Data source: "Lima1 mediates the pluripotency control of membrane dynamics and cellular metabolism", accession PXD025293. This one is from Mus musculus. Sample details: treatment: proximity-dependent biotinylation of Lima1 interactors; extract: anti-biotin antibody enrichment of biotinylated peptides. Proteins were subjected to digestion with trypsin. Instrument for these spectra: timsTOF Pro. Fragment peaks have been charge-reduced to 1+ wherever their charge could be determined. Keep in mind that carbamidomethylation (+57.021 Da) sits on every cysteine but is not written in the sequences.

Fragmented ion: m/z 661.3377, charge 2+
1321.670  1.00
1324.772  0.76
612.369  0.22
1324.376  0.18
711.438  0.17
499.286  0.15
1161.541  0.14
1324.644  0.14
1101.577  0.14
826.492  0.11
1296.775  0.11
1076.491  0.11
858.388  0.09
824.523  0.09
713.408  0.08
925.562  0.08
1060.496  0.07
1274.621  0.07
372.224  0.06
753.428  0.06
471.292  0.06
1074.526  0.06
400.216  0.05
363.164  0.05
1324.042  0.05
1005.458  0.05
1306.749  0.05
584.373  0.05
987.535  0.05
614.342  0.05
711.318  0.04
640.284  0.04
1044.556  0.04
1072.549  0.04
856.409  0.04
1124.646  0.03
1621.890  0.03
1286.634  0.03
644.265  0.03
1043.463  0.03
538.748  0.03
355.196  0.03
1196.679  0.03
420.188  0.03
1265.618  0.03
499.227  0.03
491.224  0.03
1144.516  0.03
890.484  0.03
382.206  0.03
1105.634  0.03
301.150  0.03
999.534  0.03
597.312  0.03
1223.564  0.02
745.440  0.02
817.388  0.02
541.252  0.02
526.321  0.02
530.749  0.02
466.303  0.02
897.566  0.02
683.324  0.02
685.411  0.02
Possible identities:
#1 GYGGPHAAFFAVK: 90%
Mods: none
Chemical formula: C64H88N16O15
Theoretical neutral mass: 1320.6615 Da
Protein match: Glycine dehydrogenase (decarboxylating), mitochondrial (Gldc, Q91W43)
Residues: 330-342
Organism: Mus musculus
Precursor neutral mass: 1320.661 Da
Peptide ends: one end was not made by the enzyme
Residues whose order the peaks leave open: G1-Y2, V12-K13
Marked peaks: y7 at 753.428; y8 at 890.484; y9 at 987.535; y10 at 1044.556; y11 at 1101.577; b7 at 640.284; b8 at 711.318; b9 at 858.388; b10 at 1005.458; b11 at 1076.491; b11++ at 538.748; a8 at 683.324; p at 1321.670